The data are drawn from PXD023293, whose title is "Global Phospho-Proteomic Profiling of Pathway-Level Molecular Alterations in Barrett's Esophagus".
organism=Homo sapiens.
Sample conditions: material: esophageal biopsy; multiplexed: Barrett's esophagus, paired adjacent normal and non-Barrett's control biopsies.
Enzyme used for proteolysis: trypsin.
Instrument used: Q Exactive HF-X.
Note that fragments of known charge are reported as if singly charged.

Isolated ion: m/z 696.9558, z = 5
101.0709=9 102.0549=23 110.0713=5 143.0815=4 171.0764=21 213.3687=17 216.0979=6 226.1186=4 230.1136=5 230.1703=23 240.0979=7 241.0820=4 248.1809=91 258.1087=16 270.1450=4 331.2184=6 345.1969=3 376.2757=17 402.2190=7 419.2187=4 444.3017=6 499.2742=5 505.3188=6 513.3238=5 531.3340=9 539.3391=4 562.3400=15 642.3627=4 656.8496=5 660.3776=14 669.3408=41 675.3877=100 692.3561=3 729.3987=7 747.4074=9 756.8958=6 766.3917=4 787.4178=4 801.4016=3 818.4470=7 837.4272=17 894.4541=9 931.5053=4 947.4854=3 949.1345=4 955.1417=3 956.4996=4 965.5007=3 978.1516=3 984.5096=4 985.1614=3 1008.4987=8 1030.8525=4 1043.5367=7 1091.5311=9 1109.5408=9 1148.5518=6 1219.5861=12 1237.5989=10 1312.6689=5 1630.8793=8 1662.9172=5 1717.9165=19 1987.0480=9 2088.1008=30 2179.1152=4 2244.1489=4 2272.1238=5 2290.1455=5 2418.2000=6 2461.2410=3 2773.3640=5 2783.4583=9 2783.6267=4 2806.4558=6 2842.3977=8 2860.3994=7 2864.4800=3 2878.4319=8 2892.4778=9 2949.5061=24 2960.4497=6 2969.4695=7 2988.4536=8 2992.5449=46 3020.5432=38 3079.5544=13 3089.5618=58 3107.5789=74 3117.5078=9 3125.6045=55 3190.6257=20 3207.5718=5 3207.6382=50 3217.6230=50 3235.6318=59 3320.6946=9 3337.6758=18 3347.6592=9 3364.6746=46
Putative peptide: [TMT6plex]-DGPP[Oxidation]GPAGNTGAP[Oxidation]GSP[Oxidation]GVSGP[Oxidation]K[TMT6plex]GDAGQP[Oxidation]GEK[TMT6plex] (75%)
Annotation:
m/z 101.0709: Imm-Q
m/z 102.0549: Imm-E
m/z 226.1186: internal GPA
m/z 230.1136: internal TGA
m/z 230.1703: intact tag
m/z 240.0979: internal P[Oxidation]GS-H2O
m/z 258.1087: internal P[Oxidation]GS
m/z 270.1450: internal P[Oxidation]GV
m/z 345.1969: b1
m/z 376.2757: y1
m/z 402.2190: b2
m/z 499.2742: b3
m/z 505.3188: y2
m/z 562.3400: y3
m/z 669.3408: b5
m/z 675.3877: y4
m/z 766.3917: b6
m/z 837.4272: b7
m/z 894.4541: b8
m/z 931.5053: y7
m/z 1008.4987: b9
m/z 1091.5311: b10-H2O
m/z 1109.5408: b10
m/z 1148.5518: b11-H2O
m/z 1219.5861: b12-H2O
m/z 1237.5989: b12
m/z 1630.8793: y12
m/z 1717.9165: y13
m/z 1987.0480: y16
m/z 2244.1489: y19
m/z 2418.2000: b23-NH3
m/z 3079.5544: y29